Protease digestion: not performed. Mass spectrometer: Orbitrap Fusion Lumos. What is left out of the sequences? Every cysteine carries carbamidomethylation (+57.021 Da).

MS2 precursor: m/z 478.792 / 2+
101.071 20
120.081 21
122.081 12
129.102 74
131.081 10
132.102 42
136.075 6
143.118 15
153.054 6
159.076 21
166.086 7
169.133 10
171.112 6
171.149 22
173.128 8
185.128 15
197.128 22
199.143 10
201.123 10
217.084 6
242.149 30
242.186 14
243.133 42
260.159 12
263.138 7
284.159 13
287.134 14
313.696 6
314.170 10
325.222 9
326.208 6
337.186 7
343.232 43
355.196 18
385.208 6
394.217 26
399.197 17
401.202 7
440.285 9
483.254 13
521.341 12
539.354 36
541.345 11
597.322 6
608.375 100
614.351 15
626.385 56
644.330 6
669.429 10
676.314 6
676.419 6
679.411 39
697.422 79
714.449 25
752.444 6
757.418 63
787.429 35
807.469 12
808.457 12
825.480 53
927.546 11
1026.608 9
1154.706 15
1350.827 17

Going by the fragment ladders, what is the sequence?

A precursor at m/z 478.792 with charge 2+ means a neutral mass of 955.569 Da.

y series, read from the C-terminus, beginning at water plus a proton (19.018):
y1 132.102: +113.084 = L/I
y2 260.159: +128.057 = Q
y? 614.351: +354.192 = an unresolved gap
Going from the last y ion to the whole peptide (MH+): 342.23 = an unresolved gap

We read the b series from the N-terminus, starting from a proton (1.007):
b2 242.186: +241.179 = a gap that could be K + L/I
b3 343.232: +101.046 = T
b4 440.285: +97.053 = P
b5 539.354: +99.069 = V
b6 626.385: +87.031 = S
b7 697.422: +71.037 = A
b8 825.480: +128.058 = Q
Last b ion to whole peptide (MH+, less water): 113.09 = L/I

Reading, N- to C-terminus: (241.179 Da)TPVSAQL (unresolved stretches are given as masses). Mass does not tell L from I, so L stands for either.

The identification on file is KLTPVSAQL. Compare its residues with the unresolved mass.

241.179: KL, 241.179 by calculation
Peptide mass: 955.570 Da (calculated).

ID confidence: 99%
Fragment matches:
101.071 → Q immonium
131.081 → internal-SA-CO
132.102 → y1
159.076 → internal-SA
169.133 → internal-PV-CO
197.128 → internal-PV
242.149 → y2-H2O
242.186 → b2
243.133 → y2-NH3
260.159 → y2
284.159 → internal-PVS
287.134 → internal-SAQ
313.696 → b6(2+)
314.170 → y3-NH3
325.222 → b3-H2O
326.208 → b3-NH3
343.232 → b3
355.196 → internal-PVSA
385.208 → internal-TPVS
401.202 → y4-NH3
440.285 → b4
483.254 → internal-PVSAQ
521.341 → b5-H2O
539.354 → b5
597.322 → y6-NH3
608.375 → b6-H2O
614.351 → y6
626.385 → b6
669.429 → a7
679.411 → b7-H2O
697.422 → b7
807.469 → b8-H2O
808.457 → b8-NH3
825.480 → b8